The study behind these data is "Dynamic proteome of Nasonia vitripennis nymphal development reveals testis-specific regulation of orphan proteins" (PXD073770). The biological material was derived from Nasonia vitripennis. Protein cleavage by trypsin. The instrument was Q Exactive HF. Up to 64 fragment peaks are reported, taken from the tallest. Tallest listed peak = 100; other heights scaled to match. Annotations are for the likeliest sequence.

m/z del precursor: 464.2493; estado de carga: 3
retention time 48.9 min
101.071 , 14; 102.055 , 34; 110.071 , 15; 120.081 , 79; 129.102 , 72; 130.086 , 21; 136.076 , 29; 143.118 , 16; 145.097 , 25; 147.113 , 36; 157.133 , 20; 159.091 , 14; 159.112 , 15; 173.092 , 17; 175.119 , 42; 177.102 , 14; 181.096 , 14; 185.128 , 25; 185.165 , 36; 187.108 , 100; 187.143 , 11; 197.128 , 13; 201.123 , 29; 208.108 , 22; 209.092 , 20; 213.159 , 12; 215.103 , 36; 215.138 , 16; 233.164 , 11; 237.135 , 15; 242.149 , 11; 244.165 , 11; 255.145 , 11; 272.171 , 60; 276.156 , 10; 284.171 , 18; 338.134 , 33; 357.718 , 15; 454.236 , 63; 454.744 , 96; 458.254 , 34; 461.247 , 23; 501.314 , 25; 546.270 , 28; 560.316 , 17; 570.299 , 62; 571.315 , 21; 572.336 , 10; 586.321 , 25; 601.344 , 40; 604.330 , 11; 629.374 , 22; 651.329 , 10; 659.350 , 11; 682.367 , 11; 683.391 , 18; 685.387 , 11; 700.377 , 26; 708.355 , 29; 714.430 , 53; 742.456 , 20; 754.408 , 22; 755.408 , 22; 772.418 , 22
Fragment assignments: immonium F (120.08) | y1-H2O (129.10) | b5 (570.30) | y1 (147.11) | immonium E (102.06) | y6 (708.36) | y1-NH3 (130.09) | immonium Q (101.07) | y2 (276.16) | y5 (651.33)
Best candidate: RGLQDIGFVEEK
Confidence in the match: good, 90%
Alternative assignments: -
Chemical formula: C61H99N17O20; Precursor mass error: +0.6 ppm; Order taken from the database: R1-D5, F8-E10